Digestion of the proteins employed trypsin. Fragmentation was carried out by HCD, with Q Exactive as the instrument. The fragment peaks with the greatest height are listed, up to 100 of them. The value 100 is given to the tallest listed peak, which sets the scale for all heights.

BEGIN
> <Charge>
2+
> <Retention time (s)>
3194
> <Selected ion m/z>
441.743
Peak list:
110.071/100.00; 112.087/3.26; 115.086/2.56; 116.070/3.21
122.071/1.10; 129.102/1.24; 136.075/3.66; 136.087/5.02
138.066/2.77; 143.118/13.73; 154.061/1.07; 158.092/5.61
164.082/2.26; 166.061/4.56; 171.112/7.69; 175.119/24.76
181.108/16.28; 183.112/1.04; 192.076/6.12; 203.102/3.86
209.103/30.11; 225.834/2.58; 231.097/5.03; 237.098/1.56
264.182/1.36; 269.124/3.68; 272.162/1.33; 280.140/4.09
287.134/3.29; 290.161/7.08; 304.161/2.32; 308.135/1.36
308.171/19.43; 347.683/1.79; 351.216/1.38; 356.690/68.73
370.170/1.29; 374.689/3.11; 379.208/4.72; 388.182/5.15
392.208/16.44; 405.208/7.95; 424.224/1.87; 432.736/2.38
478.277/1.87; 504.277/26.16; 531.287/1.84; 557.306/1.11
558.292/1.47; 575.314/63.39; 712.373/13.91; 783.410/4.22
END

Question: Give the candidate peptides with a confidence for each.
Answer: VAHAVTER
Match confidence: confident, 99%
Alternative assignments: none

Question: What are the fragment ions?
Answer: 110.07: imm(H); 112.09: imm(R-NH3); 143.12: a2; 158.09: y1-NH3; 171.11: b2; 175.12: y1; 181.11: int AH-CO; 203.10: int TE-CO; 209.10: int AH; 231.10: int TE; 272.16: int AVT; 280.14: int AHA; 287.13: y2-NH3; 304.16: y2; 308.17: b3; 347.68: y6-H2O++; 351.22: a4; 356.69: y6++; 379.21: b4; 388.18: y3-NH3; 392.21: y7++; 405.21: y3; 432.74: parent-H2O++; 478.28: b5; 504.28: y4; 557.31: y5-H2O; 558.29: y5-NH3; 575.31: y5; 712.37: y6; 783.41: y7

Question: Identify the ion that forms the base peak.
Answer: m/z 110.071 is assigned as imm(H), that is, the immonium ion of histidine.

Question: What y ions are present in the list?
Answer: y1, y2, y3, y4, y5, y6 and y7.